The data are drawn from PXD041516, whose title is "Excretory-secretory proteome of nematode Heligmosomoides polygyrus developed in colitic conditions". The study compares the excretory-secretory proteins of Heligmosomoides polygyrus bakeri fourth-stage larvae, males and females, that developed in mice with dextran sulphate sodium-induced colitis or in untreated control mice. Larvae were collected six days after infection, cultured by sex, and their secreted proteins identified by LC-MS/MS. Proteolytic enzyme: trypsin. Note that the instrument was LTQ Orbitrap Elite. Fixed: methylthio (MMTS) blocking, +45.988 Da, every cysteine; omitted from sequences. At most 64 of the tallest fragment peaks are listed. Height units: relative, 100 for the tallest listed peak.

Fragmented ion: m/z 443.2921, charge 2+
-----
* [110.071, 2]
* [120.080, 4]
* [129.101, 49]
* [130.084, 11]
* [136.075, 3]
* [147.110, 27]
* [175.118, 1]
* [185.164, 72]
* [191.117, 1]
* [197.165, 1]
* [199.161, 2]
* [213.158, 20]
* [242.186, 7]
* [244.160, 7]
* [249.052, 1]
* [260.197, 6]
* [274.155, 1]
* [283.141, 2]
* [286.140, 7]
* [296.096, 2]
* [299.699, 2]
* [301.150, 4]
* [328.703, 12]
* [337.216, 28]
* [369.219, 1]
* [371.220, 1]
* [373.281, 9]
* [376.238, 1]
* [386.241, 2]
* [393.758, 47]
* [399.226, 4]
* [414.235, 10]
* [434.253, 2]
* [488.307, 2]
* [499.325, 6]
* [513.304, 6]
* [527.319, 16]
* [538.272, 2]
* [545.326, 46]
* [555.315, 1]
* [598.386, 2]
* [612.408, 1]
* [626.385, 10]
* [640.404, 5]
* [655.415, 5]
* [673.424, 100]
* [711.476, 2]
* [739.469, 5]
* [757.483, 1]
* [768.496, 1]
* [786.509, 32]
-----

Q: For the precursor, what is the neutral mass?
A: 884.570 Da, which is the difference m/z − 1.00728 multiplied by 2.

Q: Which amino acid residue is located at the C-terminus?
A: Lysine, written K.

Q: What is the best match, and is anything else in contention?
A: VLKGDLLK (99%)

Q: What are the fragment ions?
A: 673.424 y6; 185.164 a2; 129.101 y1-18; 393.758 y7(2+); 545.326 y5; 786.509 y7; 337.216 y6(2+); 213.158 b2; 527.319 y5-18; 328.703 y6-17(2+); 414.235 int LKGD; 626.385 b6; 373.281 y3; 242.186 y2-18; 286.140 int GDL; 260.197 y2; 513.304 b5; 655.415 y6-18; 739.469 b7; 399.226 int GDLL; 301.150 int KGD; 711.476 a7; 488.307 y4; 768.496 y7-18

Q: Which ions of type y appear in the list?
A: y2, y3, y4, y5, y6 and y7.

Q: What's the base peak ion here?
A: m/z 673.424 is identified as y6, representing the last 6 residues (KGDLLK), charge 1+.